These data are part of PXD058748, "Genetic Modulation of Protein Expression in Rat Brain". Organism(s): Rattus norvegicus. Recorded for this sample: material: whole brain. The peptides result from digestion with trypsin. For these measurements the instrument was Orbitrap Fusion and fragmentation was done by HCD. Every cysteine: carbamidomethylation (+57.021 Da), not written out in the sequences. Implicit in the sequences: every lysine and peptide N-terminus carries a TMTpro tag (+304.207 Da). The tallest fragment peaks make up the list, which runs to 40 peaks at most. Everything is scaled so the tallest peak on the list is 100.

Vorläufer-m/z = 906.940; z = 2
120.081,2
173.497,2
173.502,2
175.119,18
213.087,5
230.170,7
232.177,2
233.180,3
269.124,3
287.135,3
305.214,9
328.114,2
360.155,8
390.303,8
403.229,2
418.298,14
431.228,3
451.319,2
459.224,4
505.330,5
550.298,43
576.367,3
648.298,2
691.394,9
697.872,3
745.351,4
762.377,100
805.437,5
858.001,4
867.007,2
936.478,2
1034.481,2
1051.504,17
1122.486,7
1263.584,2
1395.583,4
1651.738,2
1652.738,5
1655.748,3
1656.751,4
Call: LSADNMDPDFVER
Match confidence: firm
Intensity explained: 86%; Backbone bonds with an ion: 10 of 12; Residues whose order the peaks leave open: P8-D9, V11-E12
Annotated peaks: 762.377 y6 | 550.298 y4 | 175.119 y1 | 1051.504 b7 | 418.298 b1 | 691.394 b4 | 305.214 whole tag | 360.155 int PDF | 390.303 a1 | 1122.486 y9 | 805.437 b5 | 505.330 b2 | 213.087 int DP | 459.224 int PDFV | 1395.583 y12 | 745.351 y6-NH3 | 576.367 b3 | 287.135 y2-NH3 | 1263.584 b9 | 936.478 b6 | 648.298 y5-NH3 | 328.114 int DPD | 403.229 y3 | 1034.481 b7-NH3 | 120.081 Imm-F